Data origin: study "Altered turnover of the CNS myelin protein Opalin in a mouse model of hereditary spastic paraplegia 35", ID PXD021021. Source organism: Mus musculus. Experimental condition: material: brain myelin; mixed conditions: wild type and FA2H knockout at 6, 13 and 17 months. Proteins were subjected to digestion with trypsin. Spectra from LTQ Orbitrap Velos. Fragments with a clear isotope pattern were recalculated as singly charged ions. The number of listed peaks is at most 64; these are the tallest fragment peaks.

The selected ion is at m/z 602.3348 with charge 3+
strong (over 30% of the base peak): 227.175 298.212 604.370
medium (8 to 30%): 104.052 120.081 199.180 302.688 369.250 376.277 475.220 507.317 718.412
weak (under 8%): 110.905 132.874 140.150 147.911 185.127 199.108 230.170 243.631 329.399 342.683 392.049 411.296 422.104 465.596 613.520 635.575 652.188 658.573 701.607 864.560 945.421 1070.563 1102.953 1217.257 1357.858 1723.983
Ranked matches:
#1 ILALAPTFEMNPMK[TMT6plex] 99%
Chemical formula: C80[13C]4H138N17[15N]O21S2 | Theoretical neutral mass: 1803.9830 Da | Mass error: -0.2 ppm | Protein match: Contactin-1 (Cntn1, P12960) | Position in protein: 408-421 | Order not shown by the fragments: A5-M10
Annotation: 104.052 is imm M, 120.081 is imm F, 185.127 is int(LA), 199.108 is int(PT), 199.180 is a(2), 227.175 is b(2), 230.170 is tag ion, 298.212 is b(3), 302.688 is y(3)++, 369.250 is int(LALA), 376.277 is y(1), 411.296 is b(4), 475.220 is int(PTFE), 507.317 is y(2), 604.370 is y(3), 718.412 is y(4)